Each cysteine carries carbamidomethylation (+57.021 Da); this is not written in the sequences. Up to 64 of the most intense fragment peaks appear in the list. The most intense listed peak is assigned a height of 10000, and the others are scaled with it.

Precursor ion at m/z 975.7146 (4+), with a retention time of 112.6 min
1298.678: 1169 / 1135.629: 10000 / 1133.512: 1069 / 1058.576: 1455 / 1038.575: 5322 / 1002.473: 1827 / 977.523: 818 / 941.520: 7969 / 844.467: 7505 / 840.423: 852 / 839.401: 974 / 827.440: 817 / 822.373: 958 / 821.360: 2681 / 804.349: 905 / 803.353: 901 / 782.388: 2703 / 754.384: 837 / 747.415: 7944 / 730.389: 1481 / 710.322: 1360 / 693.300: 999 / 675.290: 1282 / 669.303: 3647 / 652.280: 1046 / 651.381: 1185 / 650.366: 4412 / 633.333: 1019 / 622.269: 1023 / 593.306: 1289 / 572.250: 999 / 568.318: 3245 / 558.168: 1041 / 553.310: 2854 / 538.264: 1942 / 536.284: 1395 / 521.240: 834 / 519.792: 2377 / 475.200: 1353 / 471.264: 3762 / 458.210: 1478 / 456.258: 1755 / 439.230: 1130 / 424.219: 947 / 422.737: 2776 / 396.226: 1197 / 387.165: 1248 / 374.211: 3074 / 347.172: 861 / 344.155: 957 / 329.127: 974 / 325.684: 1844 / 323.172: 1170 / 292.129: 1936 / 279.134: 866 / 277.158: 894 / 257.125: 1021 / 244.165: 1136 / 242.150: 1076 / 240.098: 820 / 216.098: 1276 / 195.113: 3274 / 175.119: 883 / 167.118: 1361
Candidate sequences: {"MSQQFAQPPGATNMIGYMGQTAYQYPPPPPPPPPSR": "90%"}
Modified residues: none
Monoisotopic mass: 3898.8270 Da
Precursor mass error: +0.6 ppm
Protein match: Probable ATP-dependent RNA helicase DDX17 (DDX17, Q92841)
Location: 693-728
Protein's organism: Homo sapiens
Order taken from the database: M1-Q4, P8-Q24, P33-S35
Marked peaks: 175.119 = y1, 456.258 = y4, 553.310 = y5, 277.158 = y5^2+, 650.366 = y6, 325.684 = y6^2+, 747.415 = y7, 374.211 = y7^2+, 844.467 = y8, 422.737 = y8^2+, 941.520 = y9, 471.264 = y9^2+, 1038.575 = y10, 519.792 = y10^2+, 1135.629 = y11, 568.318 = y11^2+, 1298.678 = y12, 475.200 = b4, 622.269 = b5, 693.300 = b6, 821.360 = b7, 439.230 = y4-17, 536.284 = y5-17, 633.333 = y6-17, 730.389 = y7-17, 827.440 = y8-17, 329.127 = b3-18, 675.290 = b6-18, 803.353 = b7-18, 167.118 = PP-28 internal, 195.113 = PP internal, 216.098 = SQ internal, 257.125 = QQ internal, 292.129 = YQ internal, 323.172 = QPP internal, 344.155 = SQQ internal, 347.172 = QFA internal, 424.219 = PPGAT internal, 538.264 = PPGATN internal, 572.250 = PGATNM internal

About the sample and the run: Organism(s): Homo sapiens. Proteogenomic study of the HEK-293 human cell line that searched shotgun proteome data against a customised database built from exome data to find coding genomic variants at the proteome level. The runs are HEK-293 lysate digests, mostly a fractionated series with repeat injections, plus a few unfractionated runs. Sample conditions: strain: HEK-293; material: cells. Frag. method: HCD.